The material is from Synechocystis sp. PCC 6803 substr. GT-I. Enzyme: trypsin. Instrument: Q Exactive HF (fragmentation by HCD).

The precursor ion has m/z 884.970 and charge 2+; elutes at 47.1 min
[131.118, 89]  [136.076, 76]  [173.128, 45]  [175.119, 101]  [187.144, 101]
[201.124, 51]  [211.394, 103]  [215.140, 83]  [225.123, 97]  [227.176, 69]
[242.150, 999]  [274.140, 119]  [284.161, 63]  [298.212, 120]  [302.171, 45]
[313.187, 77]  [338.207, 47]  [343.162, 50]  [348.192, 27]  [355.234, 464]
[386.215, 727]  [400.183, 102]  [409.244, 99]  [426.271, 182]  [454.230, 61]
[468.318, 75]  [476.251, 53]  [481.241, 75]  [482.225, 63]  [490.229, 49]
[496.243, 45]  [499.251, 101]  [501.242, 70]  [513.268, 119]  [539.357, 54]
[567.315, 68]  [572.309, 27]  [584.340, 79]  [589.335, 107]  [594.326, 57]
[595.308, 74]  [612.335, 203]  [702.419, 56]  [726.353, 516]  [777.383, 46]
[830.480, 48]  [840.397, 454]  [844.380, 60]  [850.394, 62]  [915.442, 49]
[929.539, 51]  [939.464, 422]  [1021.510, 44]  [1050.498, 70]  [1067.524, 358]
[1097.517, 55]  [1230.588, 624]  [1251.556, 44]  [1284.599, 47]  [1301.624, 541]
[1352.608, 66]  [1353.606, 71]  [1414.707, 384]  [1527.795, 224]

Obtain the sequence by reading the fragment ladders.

Precursor neutral mass is 1767.925 Da (m/z 884.970, charge state 2+).

y ladder (C-terminus first), start = water + proton (19.018):
y1 175.119: +156.101 = R
y3 386.215: +211.096 = a gap consistent with N + P
y4 501.242: +115.027 = D
y6 726.353: +225.111 = a gap consistent with P + Q
y7 840.397: +114.044 = N
y8 939.464: +99.067 = V
y9 1067.524: +128.060 = Q
y10 1230.588: +163.064 = Y
y11 1301.624: +71.036 = A
y12 1414.707: +113.083 = L/I
y13 1527.795: +113.088 = L/I
Taking the last y ion from MH+ leaves 241.14 = a gap consistent with L/I + Q

Take a proton (1.007) as the start and read the b series from the N-terminus:
b2 242.150: +241.143 = a gap consistent with L/I + Q
b3 355.234: +113.084 = L/I
b4 468.318: +113.084 = L/I
b5 539.357: +71.039 = A
b6 702.419: +163.062 = Y
b7 830.480: +128.061 = Q
b8 929.539: +99.059 = V

Together the steps give [gap 241.143]LLAYQVN[gap 225.111]D[gap 211.096]R, with each open stretch written as its mass. L = Leu or Ile.

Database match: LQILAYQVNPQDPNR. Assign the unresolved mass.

241.143: LQ, 241.143 by calculation
225.111: PQ, 225.111 by calculation
211.096: PN, 211.096 by calculation
Whole peptide: calculated 1767.927 Da, measured 1767.925.

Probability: 99%
Marked peaks: 242.15 = b2, 386.22 = y3, 1230.59 = y10, 1301.62 = y11, 726.35 = y6, 355.23 = b3, 840.40 = y7, 939.46 = y8, 1414.71 = y12, 1067.52 = y9, 1527.80 = y13, 426.27 = int QILA, 298.21 = int ILA, 175.12 = y1, 225.12 = b2-NH3, 136.08 = Imm-Y, 468.32 = b4, 1050.50 = y9-NH3, 501.24 = y4, 227.18 = int IL, 702.42 = b6, 539.36 = b5, 476.25 = int LAYQ, 929.54 = b8, 830.48 = b7, 1284.60 = y11-NH3, 338.21 = b3-NH3, 348.19 = int LAY